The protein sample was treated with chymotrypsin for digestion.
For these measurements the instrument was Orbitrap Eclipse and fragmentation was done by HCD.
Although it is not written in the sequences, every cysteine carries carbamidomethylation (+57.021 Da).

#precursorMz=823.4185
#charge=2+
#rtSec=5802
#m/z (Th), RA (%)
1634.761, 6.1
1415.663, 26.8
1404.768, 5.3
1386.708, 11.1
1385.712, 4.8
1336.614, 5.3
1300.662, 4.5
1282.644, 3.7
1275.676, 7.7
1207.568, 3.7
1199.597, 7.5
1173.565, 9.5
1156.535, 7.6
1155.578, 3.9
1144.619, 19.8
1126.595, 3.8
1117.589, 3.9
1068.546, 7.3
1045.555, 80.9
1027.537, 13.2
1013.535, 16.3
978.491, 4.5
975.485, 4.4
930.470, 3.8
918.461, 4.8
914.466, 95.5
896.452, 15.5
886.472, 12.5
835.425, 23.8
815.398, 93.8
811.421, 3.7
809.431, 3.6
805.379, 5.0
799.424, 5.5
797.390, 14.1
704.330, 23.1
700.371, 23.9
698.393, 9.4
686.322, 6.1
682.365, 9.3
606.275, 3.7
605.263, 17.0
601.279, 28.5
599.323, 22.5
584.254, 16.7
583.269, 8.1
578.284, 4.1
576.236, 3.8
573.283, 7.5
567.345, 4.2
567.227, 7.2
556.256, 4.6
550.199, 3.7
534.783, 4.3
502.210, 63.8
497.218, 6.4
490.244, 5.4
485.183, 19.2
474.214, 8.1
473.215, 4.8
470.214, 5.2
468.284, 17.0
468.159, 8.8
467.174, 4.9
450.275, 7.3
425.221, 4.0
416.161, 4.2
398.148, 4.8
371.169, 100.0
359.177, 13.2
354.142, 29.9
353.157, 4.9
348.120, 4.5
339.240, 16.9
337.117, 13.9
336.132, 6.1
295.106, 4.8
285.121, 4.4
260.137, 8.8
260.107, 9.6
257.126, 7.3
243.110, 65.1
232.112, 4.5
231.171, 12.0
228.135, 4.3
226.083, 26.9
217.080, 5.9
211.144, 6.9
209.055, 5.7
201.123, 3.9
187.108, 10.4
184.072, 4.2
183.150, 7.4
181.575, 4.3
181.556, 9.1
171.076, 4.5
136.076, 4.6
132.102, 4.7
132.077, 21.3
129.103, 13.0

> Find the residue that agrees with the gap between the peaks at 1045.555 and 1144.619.
The residue matching the gap of 99.064 is valine (V), residue mass 99.068.

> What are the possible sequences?
1. NQQMVPIKEMTDVL (99%)

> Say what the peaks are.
{"132.102": "y1", "231.171": "y2", "578.284": "y5", "835.425": "y7", "1045.555": "y9", "1144.619": "y10", "1275.676": "y11", "243.110": "b2", "371.169": "b3", "502.210": "b4", "601.279": "b5", "811.421": "b7", "1068.546": "b9", "534.783": "b9^2+", "1199.597": "b10", "1300.662": "b11", "1415.663": "b12", "1027.537": "y9-H2O", "1385.712": "y12-H2O", "1386.708": "y12-NH3", "226.083": "b2-NH3", "353.157": "b3-H2O", "354.142": "b3-NH3", "485.183": "b4-NH3", "583.269": "b5-H2O", "584.254": "b5-NH3", "1282.644": "b11-H2O", "474.214": "a4", "573.283": "a5", "183.150": "internal PI-CO", "211.144": "internal PI", "232.112": "internal QM-CO", "257.126": "internal QQ", "260.107": "internal QM", "339.240": "internal PIK", "359.177": "internal QMV", "468.284": "internal PIKE", "599.323": "internal PIKEM", "700.371": "internal PIKEMT"}

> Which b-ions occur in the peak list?
b2, b3, b4, b5, b7, b9, b10, b11 and b12.